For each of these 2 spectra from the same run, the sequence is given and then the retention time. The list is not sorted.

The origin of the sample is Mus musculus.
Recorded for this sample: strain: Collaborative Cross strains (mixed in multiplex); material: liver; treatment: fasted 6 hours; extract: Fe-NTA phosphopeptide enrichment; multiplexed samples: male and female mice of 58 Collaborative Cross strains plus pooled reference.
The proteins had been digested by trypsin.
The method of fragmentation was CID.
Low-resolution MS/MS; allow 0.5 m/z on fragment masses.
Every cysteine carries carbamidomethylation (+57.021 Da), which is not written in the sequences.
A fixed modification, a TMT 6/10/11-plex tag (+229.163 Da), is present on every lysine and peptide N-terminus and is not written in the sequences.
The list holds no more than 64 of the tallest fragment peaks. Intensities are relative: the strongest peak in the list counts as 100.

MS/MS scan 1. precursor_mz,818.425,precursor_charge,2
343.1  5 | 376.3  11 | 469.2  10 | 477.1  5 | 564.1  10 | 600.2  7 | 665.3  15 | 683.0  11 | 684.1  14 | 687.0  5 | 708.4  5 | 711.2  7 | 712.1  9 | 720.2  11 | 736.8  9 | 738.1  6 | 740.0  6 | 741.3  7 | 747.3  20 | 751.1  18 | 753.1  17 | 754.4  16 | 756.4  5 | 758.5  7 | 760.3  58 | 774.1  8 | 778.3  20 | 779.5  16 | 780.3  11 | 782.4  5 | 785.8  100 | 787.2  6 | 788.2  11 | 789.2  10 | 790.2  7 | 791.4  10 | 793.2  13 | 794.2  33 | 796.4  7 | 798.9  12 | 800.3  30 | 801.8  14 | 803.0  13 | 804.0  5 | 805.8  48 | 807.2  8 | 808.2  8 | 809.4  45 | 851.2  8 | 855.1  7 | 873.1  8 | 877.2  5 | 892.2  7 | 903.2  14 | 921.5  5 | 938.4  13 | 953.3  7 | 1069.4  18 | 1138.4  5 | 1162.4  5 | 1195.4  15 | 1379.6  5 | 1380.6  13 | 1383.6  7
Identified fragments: 809.4 p-H2O++, 747.3 y5-NH3, 1069.4 y8, 665.3 y4, 1195.4 y10-H3PO4, 938.4 y7, 376.3 y1, 469.2 b3-H3PO4, 564.1 y3, 851.2 y6, 774.1 b6-H3PO4, 953.3 b7-H2O, 600.2 b4-H3PO4, 1138.4 y9-H3PO4, 921.5 y7-NH3, 1162.4 b10-H3PO4, 477.1 y2, 343.1 b1
Peptide call: IGS[Phospho]MSSVTSTK
Posterior probability: 95%
Elution time: 75.1 minutes

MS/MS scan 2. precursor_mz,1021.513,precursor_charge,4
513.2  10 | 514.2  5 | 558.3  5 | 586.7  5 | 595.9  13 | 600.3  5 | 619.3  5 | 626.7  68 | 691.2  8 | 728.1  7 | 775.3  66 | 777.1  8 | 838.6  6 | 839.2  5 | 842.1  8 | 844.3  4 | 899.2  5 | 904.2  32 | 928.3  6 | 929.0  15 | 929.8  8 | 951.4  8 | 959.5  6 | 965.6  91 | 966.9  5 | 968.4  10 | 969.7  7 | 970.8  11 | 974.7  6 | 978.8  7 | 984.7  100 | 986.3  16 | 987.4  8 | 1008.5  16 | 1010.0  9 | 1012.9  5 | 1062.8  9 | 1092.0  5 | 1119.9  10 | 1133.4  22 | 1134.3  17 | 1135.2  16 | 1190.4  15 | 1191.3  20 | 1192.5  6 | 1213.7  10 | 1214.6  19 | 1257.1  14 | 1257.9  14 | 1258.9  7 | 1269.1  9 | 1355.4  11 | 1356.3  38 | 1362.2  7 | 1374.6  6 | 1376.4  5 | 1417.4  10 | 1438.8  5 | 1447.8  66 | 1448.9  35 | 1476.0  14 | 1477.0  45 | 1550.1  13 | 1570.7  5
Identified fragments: 626.7 y12++, 1133.4 b9, 1134.3 b9 iso1, 986.3 b8, 1190.4 b10, 1257.1 y24++, 1476.0 y29++, 595.9 b10++, 1355.4 y26++, 968.4 b8-H2O, 513.2 b3, 1213.7 y23++, 987.4 b8 iso1, 842.1 b6, 928.3 y18++, 1374.6 b12, 600.3 b4, 899.2 b7, 1570.7 b14, 1092.0 y20++, 844.3 y8
Peptide call: GLLSQNGSFGPSPVSGGECS[Phospho]PPLPAEPPGRPLSATLSR
Posterior probability: 98%
Elution time: 145.7 minutes